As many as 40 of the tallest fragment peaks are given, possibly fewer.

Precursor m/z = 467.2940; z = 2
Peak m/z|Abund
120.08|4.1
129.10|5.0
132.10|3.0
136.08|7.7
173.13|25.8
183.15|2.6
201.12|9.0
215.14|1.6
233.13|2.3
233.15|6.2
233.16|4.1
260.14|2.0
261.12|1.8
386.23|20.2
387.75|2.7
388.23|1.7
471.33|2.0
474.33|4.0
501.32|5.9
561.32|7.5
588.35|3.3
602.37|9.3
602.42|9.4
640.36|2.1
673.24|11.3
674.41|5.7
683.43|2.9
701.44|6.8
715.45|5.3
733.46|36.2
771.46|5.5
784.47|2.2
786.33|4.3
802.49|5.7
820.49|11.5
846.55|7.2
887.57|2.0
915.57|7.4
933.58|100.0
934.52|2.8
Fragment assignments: 132.10 y1 +L | 233.15 y2 +T | 474.33 y4 +KI | 602.42 y5 +K | 733.46 y6 +M | 846.55 y7 +L | 201.12 b2 +SL | 588.35 b5 +MKK | 701.44 b6 +I | 802.49 b7 +T | 215.14 y2-H2O | 715.45 y6-H2O | 683.43 b6-H2O | 784.47 b7-H2O | 173.13 a2 | 933.58 parent | 388.23 int MKK | 471.33 int KKIT | 501.32 int LMKK
Top hit: SLMKKITL (prob. 0.99)
PTMs: none; Molecular formula: C42H80N10O11S; Calculated mass: 932.5729 Da; Mass error: +0.6 ppm; Intensity explained: 66%; Bond coverage: 7 of 7; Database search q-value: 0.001; From protein: Serine/threonine-protein kinase PLK1 (PLK1, P53350); Position in protein: 471-478; Stretches of unproven order: none

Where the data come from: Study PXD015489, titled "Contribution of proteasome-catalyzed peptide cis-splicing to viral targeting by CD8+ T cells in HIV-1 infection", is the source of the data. The sample was taken from Homo sapiens. The sample: strain: C8166; material: T cell line cells; treatment: uninfected; extract: HLA class I-bound peptides (W6/32 immunoprecipitation). No digest: the peptides were measured without adding a protease. Acquisition instrument: Orbitrap Fusion Lumos.